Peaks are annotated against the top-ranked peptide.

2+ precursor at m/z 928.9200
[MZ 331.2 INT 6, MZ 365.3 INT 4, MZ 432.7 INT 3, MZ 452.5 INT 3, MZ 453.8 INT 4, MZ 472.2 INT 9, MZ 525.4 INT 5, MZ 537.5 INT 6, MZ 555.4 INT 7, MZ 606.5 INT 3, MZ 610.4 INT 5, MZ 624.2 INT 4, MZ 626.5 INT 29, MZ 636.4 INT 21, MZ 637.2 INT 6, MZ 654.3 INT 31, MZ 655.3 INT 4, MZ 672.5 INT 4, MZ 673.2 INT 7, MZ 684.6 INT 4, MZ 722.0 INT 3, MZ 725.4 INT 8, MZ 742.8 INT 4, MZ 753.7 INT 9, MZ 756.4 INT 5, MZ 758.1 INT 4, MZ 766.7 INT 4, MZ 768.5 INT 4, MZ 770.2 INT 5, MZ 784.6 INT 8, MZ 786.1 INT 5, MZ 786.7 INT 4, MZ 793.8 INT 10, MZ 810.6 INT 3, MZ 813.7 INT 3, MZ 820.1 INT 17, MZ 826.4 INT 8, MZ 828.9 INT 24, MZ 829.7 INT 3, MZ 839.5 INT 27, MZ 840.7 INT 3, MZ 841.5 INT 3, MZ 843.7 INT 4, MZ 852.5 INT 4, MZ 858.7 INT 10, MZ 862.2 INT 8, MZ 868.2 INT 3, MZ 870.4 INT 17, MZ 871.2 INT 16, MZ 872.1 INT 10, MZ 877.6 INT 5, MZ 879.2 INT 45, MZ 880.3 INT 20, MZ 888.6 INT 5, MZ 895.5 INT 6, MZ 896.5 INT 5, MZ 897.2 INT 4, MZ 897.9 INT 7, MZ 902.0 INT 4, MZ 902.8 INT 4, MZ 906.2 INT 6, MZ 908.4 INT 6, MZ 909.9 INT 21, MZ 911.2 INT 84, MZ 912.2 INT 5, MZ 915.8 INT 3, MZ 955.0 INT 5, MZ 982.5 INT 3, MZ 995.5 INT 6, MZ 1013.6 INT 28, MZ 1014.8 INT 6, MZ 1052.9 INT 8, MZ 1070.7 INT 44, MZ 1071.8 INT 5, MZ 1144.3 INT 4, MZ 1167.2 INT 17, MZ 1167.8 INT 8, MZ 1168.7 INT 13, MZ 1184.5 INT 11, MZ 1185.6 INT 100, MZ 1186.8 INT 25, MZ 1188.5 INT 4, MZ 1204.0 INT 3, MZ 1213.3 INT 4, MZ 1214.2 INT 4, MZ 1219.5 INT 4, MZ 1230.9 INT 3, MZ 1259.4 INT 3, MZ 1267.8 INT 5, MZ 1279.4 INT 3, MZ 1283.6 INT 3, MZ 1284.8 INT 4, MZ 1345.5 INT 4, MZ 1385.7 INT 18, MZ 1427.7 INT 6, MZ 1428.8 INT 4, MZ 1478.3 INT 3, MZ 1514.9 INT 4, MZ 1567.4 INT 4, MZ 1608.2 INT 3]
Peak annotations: 331.2 is y3 | 472.2 is b5 | 555.4 is b6-H2O | 626.5 is y5 | 654.3 is b7-H2O | 655.3 is b7-H2O 13C | 672.5 is b7 | 725.4 is y6 | 784.6 is y15-H2O²⁺ | 793.8 is y15²⁺ | 820.1 is y16-H2O²⁺ | 826.4 is b9-H2O | 828.9 is y16²⁺ | 839.5 is y7 | 908.4 is y8-H2O | 915.8 is y9-H3PO4 | 995.5 is y9-H2O | 1013.6 is y9 | 1070.7 is y10 | 1071.8 is y10 13C | 1168.7 is y11-NH3 | 1185.6 is y11 | 1284.8 is y12 | 1385.7 is y13 | 1514.9 is y14
Possible peptides:
#1 TVAAETVN(+0.98)GSSNVNT(+79.97)PSK (95%)
Modifications: deamidation on N8 and phosphorylation on T15; Molecular formula: C72H122N21O34P; Monoisotopic mass: 1855.8201 Da; Precursor mass error: +2.9 ppm; Cleavages seen: 12 of 17; Neutral mass: 1855.825 Da; Residues whose order the peaks leave open: T1-V2, N14-T15, P16-K18

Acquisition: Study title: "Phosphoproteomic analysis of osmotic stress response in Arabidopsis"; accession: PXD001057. The sample was taken from Arabidopsis thaliana. Experimental condition: strain: Columbia-0; genotype: wild type; time: 10 d growth, 5 min treatment; medium: modified Murashige and Skoog liquid medium with 1% sucrose; extract: soluble fraction, phosphopeptides enriched by TiO2; fraction: SCX fraction 5. Spectra were acquired on LTQ Orbitrap. Fragments were measured at unit resolution, so match them within 0.5 m/z.